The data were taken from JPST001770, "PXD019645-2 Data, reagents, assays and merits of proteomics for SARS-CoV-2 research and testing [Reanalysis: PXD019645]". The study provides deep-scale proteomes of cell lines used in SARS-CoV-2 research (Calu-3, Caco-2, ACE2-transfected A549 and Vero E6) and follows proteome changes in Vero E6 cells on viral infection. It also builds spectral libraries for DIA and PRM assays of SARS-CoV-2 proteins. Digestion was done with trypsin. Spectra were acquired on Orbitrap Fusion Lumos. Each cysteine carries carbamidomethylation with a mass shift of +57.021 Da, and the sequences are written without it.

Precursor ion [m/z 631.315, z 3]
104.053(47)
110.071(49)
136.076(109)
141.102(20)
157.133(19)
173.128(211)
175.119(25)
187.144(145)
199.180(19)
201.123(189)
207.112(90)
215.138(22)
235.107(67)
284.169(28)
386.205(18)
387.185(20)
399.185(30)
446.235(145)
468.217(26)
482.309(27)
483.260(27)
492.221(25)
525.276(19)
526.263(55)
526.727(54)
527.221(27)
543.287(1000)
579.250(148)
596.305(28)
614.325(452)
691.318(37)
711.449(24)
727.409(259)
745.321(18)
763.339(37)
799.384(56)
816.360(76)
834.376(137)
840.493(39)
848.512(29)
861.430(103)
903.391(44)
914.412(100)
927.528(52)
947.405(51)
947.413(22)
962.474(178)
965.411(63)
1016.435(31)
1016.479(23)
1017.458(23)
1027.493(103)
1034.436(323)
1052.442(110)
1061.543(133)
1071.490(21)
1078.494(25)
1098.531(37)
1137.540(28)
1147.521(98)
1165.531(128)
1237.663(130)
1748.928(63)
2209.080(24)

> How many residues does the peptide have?
Residue count: 18.

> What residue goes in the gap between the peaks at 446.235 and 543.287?
The spacing comes out at 97.052. That corresponds to proline (P), residue mass 97.053.

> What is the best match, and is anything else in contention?
SPEHQPSAMSLLAPPSSR
Est. probability: 0.99

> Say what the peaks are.
104.053 M immonium, 110.071 H immonium, 173.128 int(SL-28), 175.119 y1, 201.123 int(SL), 446.235 y4, 492.221 int(PEHQ), 525.276 y5-18, 526.263 y5-17, 526.727 b10^2, 543.287 y5, 579.250 b5, 614.325 y6, 727.409 y7, 745.321 b7-18, 763.339 b7, 816.360 b8-18, 834.376 b8, 840.493 y8, 927.528 y9, 947.405 b9-18, 965.411 b9, 1034.436 b10-18, 1052.442 b10, 1137.540 a11, 1147.521 b11-18, 1165.531 b11